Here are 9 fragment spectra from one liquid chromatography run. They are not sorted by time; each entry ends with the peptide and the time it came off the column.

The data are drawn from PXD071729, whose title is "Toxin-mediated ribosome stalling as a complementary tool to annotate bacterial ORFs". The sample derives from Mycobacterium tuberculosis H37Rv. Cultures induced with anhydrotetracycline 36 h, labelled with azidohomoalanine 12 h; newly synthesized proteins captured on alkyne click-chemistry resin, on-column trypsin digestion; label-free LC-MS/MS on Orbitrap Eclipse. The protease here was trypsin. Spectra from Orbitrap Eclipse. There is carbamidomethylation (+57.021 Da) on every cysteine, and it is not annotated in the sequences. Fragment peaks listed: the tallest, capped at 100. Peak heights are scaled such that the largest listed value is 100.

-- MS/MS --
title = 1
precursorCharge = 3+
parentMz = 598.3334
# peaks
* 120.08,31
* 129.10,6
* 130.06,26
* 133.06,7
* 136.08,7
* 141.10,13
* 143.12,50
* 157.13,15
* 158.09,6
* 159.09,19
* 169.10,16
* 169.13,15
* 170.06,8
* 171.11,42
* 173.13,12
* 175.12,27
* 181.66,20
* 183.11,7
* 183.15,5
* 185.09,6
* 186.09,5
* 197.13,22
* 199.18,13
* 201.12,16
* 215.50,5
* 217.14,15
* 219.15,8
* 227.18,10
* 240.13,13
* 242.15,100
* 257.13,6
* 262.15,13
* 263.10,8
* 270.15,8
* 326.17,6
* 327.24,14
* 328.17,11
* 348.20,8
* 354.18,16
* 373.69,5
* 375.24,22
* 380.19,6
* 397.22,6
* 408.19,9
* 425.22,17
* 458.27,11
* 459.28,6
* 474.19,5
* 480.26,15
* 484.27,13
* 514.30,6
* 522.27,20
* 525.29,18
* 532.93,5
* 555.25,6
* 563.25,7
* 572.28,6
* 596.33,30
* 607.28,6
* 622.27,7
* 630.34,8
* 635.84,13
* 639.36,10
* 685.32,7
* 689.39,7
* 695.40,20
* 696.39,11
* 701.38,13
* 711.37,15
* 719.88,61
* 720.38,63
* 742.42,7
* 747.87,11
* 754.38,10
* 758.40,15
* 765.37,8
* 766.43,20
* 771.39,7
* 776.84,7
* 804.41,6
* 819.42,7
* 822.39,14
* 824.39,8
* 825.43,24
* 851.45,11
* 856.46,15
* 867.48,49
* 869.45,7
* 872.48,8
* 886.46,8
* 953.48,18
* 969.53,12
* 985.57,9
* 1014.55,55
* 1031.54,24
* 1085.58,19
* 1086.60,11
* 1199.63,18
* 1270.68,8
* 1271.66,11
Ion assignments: {"175.12": "y1", "525.29": "y5", "596.33": "y6", "695.40": "y7", "348.20": "y7++", "766.43": "y8", "867.48": "y9", "1014.55": "y10", "1085.58": "y11", "1199.63": "y12", "1270.68": "y13", "635.84": "y13++", "719.88": "y15++", "171.11": "b2", "242.15": "b3", "158.09": "y1-NH3", "711.37": "y15-NH3++", "143.12": "a2", "240.13": "PAA internal", "257.13": "AAN internal", "354.18": "PAAN internal", "425.22": "PAANA internal", "572.28": "PAANAF internal", "120.08": "imm. F", "720.38": "y15++ iso1"}
Possible peptides:
1. GLAIPAANAFTAVAGHGVR (prob. 99%)
tR = 94.8 min

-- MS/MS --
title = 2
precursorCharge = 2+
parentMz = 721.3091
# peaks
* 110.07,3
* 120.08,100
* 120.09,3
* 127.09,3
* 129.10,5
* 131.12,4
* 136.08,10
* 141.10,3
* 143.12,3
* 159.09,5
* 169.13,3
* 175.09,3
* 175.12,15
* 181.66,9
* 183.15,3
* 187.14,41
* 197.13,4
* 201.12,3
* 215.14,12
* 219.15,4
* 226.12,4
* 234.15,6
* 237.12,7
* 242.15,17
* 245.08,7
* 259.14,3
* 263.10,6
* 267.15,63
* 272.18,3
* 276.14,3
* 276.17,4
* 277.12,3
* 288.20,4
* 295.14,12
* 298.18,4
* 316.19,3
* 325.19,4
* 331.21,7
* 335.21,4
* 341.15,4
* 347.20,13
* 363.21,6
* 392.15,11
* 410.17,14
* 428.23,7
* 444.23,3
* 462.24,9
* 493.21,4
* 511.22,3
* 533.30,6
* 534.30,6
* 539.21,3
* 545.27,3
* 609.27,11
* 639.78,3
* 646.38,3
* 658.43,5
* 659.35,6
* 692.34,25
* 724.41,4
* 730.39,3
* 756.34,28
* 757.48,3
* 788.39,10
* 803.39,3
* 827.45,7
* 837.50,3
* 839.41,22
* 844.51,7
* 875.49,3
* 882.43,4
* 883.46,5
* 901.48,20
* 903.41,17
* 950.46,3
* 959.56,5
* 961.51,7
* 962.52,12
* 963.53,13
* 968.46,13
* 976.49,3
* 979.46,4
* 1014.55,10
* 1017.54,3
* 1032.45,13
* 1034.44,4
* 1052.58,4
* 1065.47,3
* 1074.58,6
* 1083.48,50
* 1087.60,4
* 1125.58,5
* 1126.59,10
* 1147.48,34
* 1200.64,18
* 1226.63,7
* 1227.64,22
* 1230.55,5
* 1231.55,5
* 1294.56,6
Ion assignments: {"175.12": "y1", "276.17": "y2", "347.20": "y3", "462.24": "y4", "609.27": "y5", "756.34": "y6", "903.41": "y7", "1032.45": "y8", "1147.48": "y9", "1294.56": "y10", "295.14": "b2", "410.17": "b3", "539.21": "b4", "259.14": "y2-NH3", "545.27": "y5-CH4SO", "692.34": "y6-CH4SO", "839.41": "y7-CH4SO", "968.46": "y8-CH4SO", "1083.48": "y9-CH4SO", "1230.55": "y10-CH4SO", "267.15": "a2", "511.22": "a4", "392.15": "FDE internal", "120.08": "imm. F", "1231.55": "y10-CH4SO iso1"}
Possible peptides:
1. FFDEFFM(+15.99)DATR (prob. 99%)
Probable second peptide in the scan: LQWILENVDGVR/2 at m/z 721.40, with b2 242.15, y3 331.21, b3 428.23, y6 659.35, y8 901.48, y10 1200.64
tR = 99.4 min

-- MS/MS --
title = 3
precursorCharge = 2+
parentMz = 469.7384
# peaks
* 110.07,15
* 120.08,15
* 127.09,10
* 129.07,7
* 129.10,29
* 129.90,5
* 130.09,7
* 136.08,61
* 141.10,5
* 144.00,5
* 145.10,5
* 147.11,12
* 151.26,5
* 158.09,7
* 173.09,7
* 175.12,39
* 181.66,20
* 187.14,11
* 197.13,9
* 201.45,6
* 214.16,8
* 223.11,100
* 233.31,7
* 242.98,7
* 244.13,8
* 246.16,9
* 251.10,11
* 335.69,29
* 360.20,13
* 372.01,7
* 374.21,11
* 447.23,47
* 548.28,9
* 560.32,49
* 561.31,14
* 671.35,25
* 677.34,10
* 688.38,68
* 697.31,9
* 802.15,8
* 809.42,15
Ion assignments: {"175.12": "y1", "246.16": "y2", "360.20": "y3", "447.23": "y4", "560.32": "y5", "688.38": "y6", "251.10": "b2", "158.09": "y1-NH3", "671.35": "y6-NH3", "335.69": "y6-H2O++", "223.11": "a2", "136.08": "imm. Y"}
Possible peptides:
1. SYQLSNAR (prob. 99%)
tR = 34.4 min

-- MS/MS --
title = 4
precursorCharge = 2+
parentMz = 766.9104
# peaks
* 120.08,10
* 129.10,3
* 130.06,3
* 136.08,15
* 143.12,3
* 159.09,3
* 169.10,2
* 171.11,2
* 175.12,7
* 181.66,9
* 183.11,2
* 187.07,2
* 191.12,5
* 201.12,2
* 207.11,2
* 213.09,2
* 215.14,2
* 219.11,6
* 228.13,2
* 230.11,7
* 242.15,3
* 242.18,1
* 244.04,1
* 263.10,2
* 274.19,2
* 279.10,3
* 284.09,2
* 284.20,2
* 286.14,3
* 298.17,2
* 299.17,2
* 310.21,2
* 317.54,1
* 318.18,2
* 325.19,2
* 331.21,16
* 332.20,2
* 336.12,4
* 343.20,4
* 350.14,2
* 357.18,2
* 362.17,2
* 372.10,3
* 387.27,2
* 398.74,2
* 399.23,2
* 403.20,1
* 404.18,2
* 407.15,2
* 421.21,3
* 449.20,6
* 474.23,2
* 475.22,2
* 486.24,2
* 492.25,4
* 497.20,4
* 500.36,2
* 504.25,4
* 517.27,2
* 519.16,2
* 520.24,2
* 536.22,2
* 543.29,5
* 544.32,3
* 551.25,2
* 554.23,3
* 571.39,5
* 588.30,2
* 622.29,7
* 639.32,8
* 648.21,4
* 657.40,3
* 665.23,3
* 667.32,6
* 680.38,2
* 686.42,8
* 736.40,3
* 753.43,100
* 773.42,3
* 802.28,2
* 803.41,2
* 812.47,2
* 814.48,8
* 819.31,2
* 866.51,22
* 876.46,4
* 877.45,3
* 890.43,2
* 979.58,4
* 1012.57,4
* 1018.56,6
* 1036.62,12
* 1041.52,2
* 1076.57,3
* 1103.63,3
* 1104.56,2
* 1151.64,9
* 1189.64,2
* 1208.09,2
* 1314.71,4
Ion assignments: {"175.12": "y1", "274.19": "y2", "331.21": "y3", "543.29": "y5", "753.43": "y7", "866.51": "y8", "979.58": "y9", "1036.62": "y10", "1151.64": "y11", "1314.71": "y12", "219.11": "b2", "497.20": "b4", "554.23": "b5", "667.32": "b6", "877.45": "b8", "736.40": "y7-NH3", "536.22": "b5-H2O", "191.12": "a2", "639.32": "a6", "143.12": "GL-CO internal", "171.11": "GL internal", "213.09": "PD internal", "279.10": "YD internal", "284.20": "GLI internal", "286.14": "DGL internal", "336.12": "YDG internal", "350.14": "AYD internal", "399.23": "DGLI internal", "407.15": "AYDG internal", "449.20": "YDGL internal", "120.08": "imm. F", "136.08": "imm. Y"}
Possible peptides:
1. FAYDGLIPLPDGVR (prob. 99%)
tR = 103.4 min

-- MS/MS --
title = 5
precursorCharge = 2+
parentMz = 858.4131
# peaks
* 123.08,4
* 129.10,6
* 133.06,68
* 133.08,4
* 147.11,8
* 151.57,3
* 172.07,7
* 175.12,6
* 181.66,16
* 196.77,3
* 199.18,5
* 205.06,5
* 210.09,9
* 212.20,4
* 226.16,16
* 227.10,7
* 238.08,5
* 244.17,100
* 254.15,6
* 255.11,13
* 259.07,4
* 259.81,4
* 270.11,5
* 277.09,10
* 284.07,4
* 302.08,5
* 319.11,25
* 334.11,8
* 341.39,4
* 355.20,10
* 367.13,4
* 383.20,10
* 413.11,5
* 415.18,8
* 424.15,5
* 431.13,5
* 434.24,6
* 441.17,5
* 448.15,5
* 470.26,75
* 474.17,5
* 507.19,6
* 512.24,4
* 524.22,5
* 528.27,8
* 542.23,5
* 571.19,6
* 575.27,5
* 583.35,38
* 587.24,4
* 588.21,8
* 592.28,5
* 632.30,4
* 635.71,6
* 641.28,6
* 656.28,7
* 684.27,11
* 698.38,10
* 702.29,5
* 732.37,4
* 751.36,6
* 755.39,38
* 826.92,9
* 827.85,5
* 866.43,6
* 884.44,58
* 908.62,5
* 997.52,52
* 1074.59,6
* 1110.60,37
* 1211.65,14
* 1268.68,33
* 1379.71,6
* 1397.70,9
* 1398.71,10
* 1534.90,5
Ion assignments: {"147.11": "y1", "244.17": "y2", "470.26": "y4", "583.35": "y5", "698.38": "y6", "755.39": "y7", "884.44": "y8", "997.52": "y9", "1110.60": "y10", "1211.65": "y11", "1268.68": "y12", "172.07": "b2", "319.11": "b3", "448.15": "b4", "129.10": "y1-H2O", "226.16": "y2-H2O", "355.20": "y3-H2O", "866.43": "y8-H2O", "1379.71": "y13-H2O", "255.11": "b3-CH4SO", "302.08": "b3-NH3", "431.13": "b4-NH3", "441.17": "b5-CH4SO", "588.21": "b6-H2O", "205.06": "GM(+15.99) internal", "227.10": "PE internal", "277.09": "M(+15.99)E internal", "334.11": "GM(+15.99)E internal", "383.20": "GDLP internal", "415.18": "IEGD internal"}
Possible peptides:
1. NGM(+15.99)EGTLIEGDLPEPK (prob. 99%)
tR = 75.6 min

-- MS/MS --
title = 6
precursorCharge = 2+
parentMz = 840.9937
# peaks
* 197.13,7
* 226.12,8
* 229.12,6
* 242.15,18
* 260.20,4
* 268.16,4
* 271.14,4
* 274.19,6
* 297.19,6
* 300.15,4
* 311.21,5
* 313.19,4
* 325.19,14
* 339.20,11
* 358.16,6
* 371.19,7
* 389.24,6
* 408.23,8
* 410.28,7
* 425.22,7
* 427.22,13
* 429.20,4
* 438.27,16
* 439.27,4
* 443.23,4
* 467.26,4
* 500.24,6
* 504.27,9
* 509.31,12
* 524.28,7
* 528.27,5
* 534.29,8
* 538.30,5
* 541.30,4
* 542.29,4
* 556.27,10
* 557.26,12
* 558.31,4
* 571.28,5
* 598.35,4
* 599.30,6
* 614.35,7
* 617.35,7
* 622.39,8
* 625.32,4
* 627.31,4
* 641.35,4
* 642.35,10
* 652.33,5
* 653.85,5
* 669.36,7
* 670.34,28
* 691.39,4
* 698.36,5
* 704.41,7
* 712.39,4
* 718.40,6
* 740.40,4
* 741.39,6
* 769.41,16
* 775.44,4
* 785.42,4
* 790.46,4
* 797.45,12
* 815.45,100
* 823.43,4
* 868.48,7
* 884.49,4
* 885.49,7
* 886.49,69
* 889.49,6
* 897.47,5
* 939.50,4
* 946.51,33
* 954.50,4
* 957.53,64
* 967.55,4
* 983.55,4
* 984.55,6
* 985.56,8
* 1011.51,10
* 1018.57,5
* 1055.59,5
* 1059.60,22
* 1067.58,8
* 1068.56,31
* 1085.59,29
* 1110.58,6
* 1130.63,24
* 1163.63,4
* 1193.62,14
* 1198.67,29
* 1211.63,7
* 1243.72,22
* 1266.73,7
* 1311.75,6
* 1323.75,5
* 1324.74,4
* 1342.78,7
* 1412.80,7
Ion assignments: {"704.41": "y6", "775.44": "y7", "889.49": "y8", "946.51": "y9", "1059.60": "y10", "1130.63": "y11", "1243.72": "y12", "1342.78": "y13", "268.16": "b3", "339.20": "b4", "438.27": "b5", "622.39": "b7", "311.21": "a4", "410.28": "a5"}
Possible peptides:
1. LPGAVLAIGNAPTALFR (prob. 99%)
tR = 107.3 min

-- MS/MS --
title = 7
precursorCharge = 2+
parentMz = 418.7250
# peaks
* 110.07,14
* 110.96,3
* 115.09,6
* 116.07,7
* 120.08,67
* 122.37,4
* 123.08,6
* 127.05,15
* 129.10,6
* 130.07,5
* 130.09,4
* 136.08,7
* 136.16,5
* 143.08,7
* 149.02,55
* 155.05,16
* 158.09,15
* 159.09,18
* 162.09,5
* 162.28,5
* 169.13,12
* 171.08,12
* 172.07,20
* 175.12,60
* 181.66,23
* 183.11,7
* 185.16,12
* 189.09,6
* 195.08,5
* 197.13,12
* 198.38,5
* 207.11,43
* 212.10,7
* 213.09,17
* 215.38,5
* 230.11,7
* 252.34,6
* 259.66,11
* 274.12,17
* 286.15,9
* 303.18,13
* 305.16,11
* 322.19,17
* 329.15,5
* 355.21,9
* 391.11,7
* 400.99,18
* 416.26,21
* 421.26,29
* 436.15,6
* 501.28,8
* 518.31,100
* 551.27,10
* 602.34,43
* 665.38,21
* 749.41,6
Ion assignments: {"175.12": "y1", "322.19": "y2", "421.26": "y3", "518.31": "y4", "259.66": "y4++", "665.38": "y5", "172.07": "b2", "158.09": "y1-NH3", "305.16": "y2-NH3", "501.28": "y4-NH3", "155.05": "b2-NH3", "169.13": "PV-CO internal", "197.13": "PV internal", "120.08": "imm. F"}
Possible peptides:
1. GNFPVFR (prob. 99%)
tR = 69.6 min

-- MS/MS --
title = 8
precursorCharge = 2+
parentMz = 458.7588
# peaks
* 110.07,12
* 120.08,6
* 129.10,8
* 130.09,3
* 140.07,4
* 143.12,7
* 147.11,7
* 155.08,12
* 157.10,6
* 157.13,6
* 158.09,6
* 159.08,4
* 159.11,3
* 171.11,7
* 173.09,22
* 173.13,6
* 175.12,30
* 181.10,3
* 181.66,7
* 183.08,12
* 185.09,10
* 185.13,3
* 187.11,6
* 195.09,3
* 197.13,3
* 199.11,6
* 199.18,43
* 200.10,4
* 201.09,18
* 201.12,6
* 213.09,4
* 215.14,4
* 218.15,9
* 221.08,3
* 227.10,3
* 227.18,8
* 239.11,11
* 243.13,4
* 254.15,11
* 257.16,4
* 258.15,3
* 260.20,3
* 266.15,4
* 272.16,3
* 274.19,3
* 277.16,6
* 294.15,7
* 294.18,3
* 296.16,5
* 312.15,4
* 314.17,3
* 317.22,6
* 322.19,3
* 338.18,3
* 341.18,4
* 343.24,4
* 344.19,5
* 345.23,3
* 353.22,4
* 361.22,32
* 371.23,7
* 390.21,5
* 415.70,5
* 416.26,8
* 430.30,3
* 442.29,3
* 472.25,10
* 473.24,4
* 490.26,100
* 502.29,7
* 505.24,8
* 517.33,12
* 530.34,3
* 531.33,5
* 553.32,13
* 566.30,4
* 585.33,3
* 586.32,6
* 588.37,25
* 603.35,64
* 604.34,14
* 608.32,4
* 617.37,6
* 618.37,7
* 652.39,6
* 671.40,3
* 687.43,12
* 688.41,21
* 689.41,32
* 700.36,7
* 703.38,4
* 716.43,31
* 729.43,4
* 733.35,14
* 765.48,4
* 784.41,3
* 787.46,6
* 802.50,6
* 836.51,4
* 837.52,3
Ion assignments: {"175.12": "y1", "274.19": "y2", "361.22": "y3", "490.26": "y4", "603.35": "y5", "716.43": "y6", "787.46": "y7", "201.09": "b2", "314.17": "b3", "158.09": "y1-NH3", "257.16": "y2-NH3", "344.19": "y3-NH3", "472.25": "y4-H2O", "586.32": "y5-NH3", "183.08": "b2-H2O", "296.16": "b3-H2O", "173.09": "a2"}
Possible peptides:
1. EALIESVR (prob. 99%)
Probable second peptide in the scan: ETVASLVAK/2 at m/z 459.27, with y1 147.11, y2 218.15, y3 317.22, y4 430.30, y5 517.33, y6 588.37
tR = 56.0 min

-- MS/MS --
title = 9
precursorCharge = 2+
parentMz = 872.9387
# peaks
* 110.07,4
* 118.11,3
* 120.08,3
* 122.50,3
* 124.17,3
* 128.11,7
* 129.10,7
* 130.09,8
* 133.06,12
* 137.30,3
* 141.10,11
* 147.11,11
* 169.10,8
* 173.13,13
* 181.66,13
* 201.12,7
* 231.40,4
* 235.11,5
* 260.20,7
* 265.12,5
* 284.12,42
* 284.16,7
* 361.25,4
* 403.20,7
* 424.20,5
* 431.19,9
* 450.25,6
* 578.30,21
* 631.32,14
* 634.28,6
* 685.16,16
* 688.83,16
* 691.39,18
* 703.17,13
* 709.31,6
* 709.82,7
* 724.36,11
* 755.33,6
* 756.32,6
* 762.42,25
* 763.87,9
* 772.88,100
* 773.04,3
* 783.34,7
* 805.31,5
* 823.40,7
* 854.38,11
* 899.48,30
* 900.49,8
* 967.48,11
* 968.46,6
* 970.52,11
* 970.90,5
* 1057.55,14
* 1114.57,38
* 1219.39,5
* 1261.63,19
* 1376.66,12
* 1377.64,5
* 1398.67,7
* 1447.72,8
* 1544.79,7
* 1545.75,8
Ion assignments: {"147.11": "y1", "260.20": "y2", "361.25": "y3", "578.30": "y5", "691.39": "y6", "762.42": "y7", "899.48": "y8", "450.25": "y8++", "970.52": "y9", "1057.55": "y10", "1114.57": "y11", "1261.63": "y12", "631.32": "y12++", "1376.66": "y13", "688.83": "y13++", "1447.72": "y14", "724.36": "y14++", "772.88": "y15++", "823.40": "y16++", "201.12": "b2", "129.10": "y1-H2O", "130.09": "y1-NH3", "763.87": "y15-H2O++", "173.13": "a2", "141.10": "PA-CO internal", "169.10": "PA internal", "284.12": "PAD internal", "431.19": "PADF internal", "110.07": "imm. H", "120.08": "imm. F"}
Possible peptides:
1. VTPADFGSAHALGCTIK (prob. 99%)
tR = 71.9 min